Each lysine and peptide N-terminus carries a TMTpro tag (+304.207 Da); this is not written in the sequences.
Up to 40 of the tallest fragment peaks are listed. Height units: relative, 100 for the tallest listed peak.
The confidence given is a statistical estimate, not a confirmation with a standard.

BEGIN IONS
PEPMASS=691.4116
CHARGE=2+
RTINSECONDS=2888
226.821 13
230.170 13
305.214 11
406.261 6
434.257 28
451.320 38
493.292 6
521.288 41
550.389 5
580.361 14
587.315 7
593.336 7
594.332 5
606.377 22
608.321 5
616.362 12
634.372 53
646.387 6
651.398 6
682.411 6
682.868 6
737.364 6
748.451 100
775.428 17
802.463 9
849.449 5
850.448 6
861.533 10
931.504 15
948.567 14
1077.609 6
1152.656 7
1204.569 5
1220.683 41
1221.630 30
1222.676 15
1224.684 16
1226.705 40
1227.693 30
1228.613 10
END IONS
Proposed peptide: ESLPAEK (confidence 99%)
PTMs: only the fixed ones
Elemental formula: C49[13C]14H106N10[15N]4O19
Intensity explained: 57%
Cleavages seen: 6 of 6
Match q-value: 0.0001
Peaks accounted for:
ion	m/z
y4	748.451
b3	634.372
b2	521.288
y1	451.320
b1	434.257
a3	606.377
b6	931.504
y6	948.567
y2	580.361
b3-H2O	616.362
cleaved tag	305.214
y5	861.533
b5	802.463
y3	651.398
p-H2O 2+	682.411
a1	406.261
a2	493.292

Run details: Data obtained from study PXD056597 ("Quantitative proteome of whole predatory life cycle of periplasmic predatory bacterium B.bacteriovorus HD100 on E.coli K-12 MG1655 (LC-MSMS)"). Biological source: Bdellovibrio bacteriovorus HD100. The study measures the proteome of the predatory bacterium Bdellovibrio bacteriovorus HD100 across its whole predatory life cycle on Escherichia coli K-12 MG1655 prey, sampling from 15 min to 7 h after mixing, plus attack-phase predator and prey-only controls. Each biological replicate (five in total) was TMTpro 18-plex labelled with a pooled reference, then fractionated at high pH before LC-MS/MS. Recorded for this sample: strain: HD100 and K-12 MG1655; material: cell pellet; genotype: wild type; medium: Ca/HEPES buffer. Peptides were generated by digestion with trypsin. Acquisition was done on Orbitrap Fusion Lumos.